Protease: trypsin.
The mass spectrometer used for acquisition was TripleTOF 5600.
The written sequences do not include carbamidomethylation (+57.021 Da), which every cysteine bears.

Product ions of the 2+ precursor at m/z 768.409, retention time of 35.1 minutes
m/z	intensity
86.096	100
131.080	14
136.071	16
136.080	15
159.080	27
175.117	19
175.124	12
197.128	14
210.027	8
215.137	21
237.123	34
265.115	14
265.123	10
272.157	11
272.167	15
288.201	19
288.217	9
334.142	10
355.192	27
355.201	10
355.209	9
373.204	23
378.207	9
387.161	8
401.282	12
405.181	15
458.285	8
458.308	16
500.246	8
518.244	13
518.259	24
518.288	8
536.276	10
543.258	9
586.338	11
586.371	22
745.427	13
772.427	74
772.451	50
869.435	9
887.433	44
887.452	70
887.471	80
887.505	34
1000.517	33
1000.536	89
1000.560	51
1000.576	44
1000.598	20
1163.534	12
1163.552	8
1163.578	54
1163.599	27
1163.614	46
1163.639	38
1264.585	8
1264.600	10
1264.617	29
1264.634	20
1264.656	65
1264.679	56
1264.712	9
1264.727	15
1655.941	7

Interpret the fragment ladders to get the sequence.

For precursor m/z 768.409 and charge 2+: neutral mass 1534.803 Da.

y ions: C-terminus first, starting mass water plus a proton (19.018):
y1 175.117: +156.099 = R
y2 288.201: +113.084 = L/I
y3 401.282: +113.081 = L/I
y4 458.308: +57.026 = G
y5 586.371: +128.063 = Q
y7 772.427: +186.056 = a gap, perhaps A + D, or E + G
y8 887.452: +115.025 = D
y9 1000.536: +113.084 = L/I
y10 1163.599: +163.063 = Y
y11 1264.656: +101.057 = T
From the end of the y ladder to the whole peptide (MH+): 271.15 = a stretch that the mass alone does not identify

The b series is read from the N-terminus and starts from a proton (1.007):
b? 272.157: +271.150 = a stretch that the mass alone does not identify
b? 373.204: +101.047 = T
b? 536.276: +163.072 = Y

So far the sequence reads <gap 271.150>TYLD<gap 186.056>QGLLR, with masses in place of the unread parts. Read L as L or I.

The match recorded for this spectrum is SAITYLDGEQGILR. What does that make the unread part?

271.150 = SAI (calculated 271.153)
186.056 = GE (calculated 186.064)
Total: 1534.799 Da calculated, 1534.803 Da from the precursor.

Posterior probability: 0.99
Labelled peaks: 86.096 Imm-L/I | 1000.536 y9 | 772.427 y7 | 887.452 y8 | 1264.656 y11 | 1163.599 y10 | 518.259 b5-18 | 373.204 b4 | 586.371 y5 | 288.201 y2 | 175.117 y1 | 458.308 y4 | 131.080 a2 | 401.282 y3 | 272.157 b3 | 355.201 b4-18 | 536.276 b5 | 869.435 y8-18 | 378.207 y7-17(2+)